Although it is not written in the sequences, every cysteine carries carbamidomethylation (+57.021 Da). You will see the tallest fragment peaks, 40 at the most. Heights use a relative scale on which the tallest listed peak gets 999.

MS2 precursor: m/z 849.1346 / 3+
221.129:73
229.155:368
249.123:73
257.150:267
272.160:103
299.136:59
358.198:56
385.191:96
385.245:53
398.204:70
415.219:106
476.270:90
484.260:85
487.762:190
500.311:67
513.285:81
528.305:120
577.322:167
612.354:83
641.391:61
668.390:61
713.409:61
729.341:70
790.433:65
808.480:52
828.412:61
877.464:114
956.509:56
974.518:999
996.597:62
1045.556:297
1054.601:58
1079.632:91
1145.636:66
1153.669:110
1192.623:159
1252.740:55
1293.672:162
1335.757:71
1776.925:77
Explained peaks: 221.129 int TF-CO | 229.155 a2 | 249.123 int TF | 257.150 b2 | 272.160 int TGI | 299.136 int PSN | 358.198 b3 | 385.191 int PGMV | 385.245 b7 2+ | 398.204 int PSNV | 415.219 b4 | 476.270 y4 | 484.260 int PGMVV | 487.762 y9 2+ | 500.311 a5 | 528.305 b5 | 577.322 y5 | 641.391 b6 | 668.390 b13-H2O 2+ | 790.433 y7 | 877.464 y8 | 956.509 y9-H2O | 974.518 y9 | 1045.556 y10 | 1054.601 b10 | 1153.669 b11 | 1192.623 y11 | 1252.740 b12 | 1293.672 y12 | 1776.925 y17
Peptide call: IE[Methyl]TGIIKPGMVVTFAPSNVTTEVK 0.90
Modifications: methylation on E2
Chemical formula: C115H193N27O35S
Monoisotopic mass: 2544.3873 Da
Mass error: -2.1 ppm
Matched intensity: 86%
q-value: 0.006

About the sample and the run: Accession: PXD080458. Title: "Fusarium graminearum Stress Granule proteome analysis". In terms of species, the sample is from Fusarium graminearum. Recorded for this sample: extract: stress granule-enriched fraction. Digestion was done with trypsin. Measurements were performed with Q Exactive as the instrument.